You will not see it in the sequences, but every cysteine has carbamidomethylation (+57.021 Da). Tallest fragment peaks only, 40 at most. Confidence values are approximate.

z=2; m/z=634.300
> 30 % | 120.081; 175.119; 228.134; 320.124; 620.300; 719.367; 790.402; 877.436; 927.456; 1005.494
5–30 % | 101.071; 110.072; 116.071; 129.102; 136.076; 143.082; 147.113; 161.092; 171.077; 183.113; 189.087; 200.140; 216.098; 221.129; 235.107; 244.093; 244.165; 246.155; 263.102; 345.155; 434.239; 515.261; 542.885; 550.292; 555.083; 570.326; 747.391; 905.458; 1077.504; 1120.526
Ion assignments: y(6) 620.300, y(9) 877.436, imm. F 120.081, y(8) 790.402, y(11) 1005.494, y(7) 719.367, int AVG 228.134, y(1) 175.119, b(3) 320.124, b(2) 263.102, y(4) 434.239, y(12) 1120.526, int ST-CO 161.092, a(2) 235.107, int DGA 244.093, int GAS 216.098, int ST 189.087, y(2) 246.155, int ST-H2O 171.077
Candidates:
1. FDGASAVGESTAR (very high)
Mods: none; Elemental formula: C52H82N16O21; Explained intensity: 67%; Bond coverage: 10 of 12; Observed mass: 1266.585 Da

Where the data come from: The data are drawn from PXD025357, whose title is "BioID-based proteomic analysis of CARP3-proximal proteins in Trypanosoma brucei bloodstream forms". This sample is of Trypanosoma brucei origin. Recorded for this sample: material: cells; time: bloodstream form. Enzyme: trypsin. Instrument = Q Exactive. Note that fragments of known charge are reported as if singly charged.